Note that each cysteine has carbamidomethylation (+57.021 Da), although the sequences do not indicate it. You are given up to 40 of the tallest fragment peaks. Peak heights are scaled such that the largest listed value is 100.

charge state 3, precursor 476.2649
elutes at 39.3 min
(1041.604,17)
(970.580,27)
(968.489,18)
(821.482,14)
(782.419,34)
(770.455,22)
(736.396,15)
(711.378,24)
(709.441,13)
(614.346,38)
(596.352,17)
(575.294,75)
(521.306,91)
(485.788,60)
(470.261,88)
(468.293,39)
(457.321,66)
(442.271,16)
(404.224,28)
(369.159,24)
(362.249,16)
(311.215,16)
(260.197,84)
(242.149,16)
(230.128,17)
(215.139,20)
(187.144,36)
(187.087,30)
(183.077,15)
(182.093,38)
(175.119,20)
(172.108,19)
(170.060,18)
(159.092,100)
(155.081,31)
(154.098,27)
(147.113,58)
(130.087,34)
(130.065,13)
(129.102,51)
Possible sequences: {"QAWASLQRPEIK": 0.99}
Mods: none
Error: +0.0 ppm
Protein's organism: Homo sapiens
Measured neutral mass: 1425.773 Da
Residues the ladder does not order: Q1-A2, Q7-E10
Annotation: 147.113 is y1, 260.197 is y2, 770.455 is y6, 442.271 is y7++, 485.788 is y8++, 1041.604 is y9, 521.306 is y9++, 614.346 is y10++, 129.102 is y1-H2O, 130.087 is y1-NH3, 182.093 is b2-H2O, 183.077 is b2-NH3, 369.159 is b3-NH3, 575.294 is b10-H2O++, 172.108 is a2, 470.261 is p-H2O+++, 242.149 is internal LQ, 159.092 is immonium W

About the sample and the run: Sample species: Homo sapiens. Digestion: trypsin. The technique used to fragment the peptides was HCD.